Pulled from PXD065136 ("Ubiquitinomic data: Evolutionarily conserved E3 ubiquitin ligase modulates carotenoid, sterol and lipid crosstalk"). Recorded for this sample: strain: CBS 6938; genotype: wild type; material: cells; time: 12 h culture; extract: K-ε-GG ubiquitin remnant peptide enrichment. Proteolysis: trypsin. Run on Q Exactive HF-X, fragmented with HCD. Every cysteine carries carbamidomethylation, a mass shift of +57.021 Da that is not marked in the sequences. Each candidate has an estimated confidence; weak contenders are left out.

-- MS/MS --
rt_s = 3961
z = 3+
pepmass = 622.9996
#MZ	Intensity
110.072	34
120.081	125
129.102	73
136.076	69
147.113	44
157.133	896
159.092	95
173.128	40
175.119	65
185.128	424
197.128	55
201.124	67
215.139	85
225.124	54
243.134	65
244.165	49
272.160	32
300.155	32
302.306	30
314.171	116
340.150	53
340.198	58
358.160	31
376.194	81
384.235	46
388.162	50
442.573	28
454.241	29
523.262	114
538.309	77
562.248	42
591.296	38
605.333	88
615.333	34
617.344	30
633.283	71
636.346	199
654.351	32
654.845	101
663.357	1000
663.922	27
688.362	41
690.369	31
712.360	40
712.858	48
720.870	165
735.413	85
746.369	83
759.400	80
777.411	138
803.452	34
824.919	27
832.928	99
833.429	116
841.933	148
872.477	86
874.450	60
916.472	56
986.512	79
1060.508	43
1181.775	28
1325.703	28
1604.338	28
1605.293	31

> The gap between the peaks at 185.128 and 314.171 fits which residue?
The observed gap, 129.043, agrees with the residue mass of glutamate (E), 129.043.

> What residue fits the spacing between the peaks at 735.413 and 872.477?
The distance between the peaks is 137.064, which fits the residue mass of histidine (H), 137.059.

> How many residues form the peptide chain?
Peptide length = 15 residues.

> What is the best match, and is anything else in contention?
AIELDPK(gg)NHVLFSNR, probability 99%

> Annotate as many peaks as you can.
y(10)++ at 663.357 | a(2)+ at 157.133 | b(2)+ at 185.128 | y(5)+ at 636.346 | y(11)++ at 720.870 | y(13)++ at 841.933 | y(12)++ at 777.411 | F immonium at 120.081 | y(13)-H2O++ isotope at 833.429 | b(3)+ at 314.171 | y(4)+ at 523.262 | y(10)-NH3++ at 654.845 | y(13)-H2O++ at 832.928 | y(7)+ at 872.477 | y(6)+ at 735.413 | internal IE-CO at 215.139 | y(3)+ at 376.194 | y(8)+ at 986.512 | internal IE at 243.134 | y(1)+ at 175.119 | internal PK(gg) at 340.198 | internal IE-H2O at 225.124 | internal ELD-H2O at 340.150 | y(11)-NH3++ isotope at 712.858 | y(11)-NH3++ at 712.360 | internal PK(gg)NH at 591.296 | H immonium at 110.072 | internal PK(gg)NHVL at 803.452 | y(10)-H2O++ at 654.351 | internal ELD at 358.160 | internal PK(gg)NHV at 690.369 | internal PK(gg)N at 454.241 | y(10)+ at 1325.703
Looks chimeric with: SGWGIIAGDQDK, charge 2, m/z 623.81; its peaks: y(1)+ at 147.113 | b(4)+ at 388.162 | y(5)+ at 562.248 | y(6)+ at 633.283 | y(7)+ at 746.369 | y(9)+ at 916.472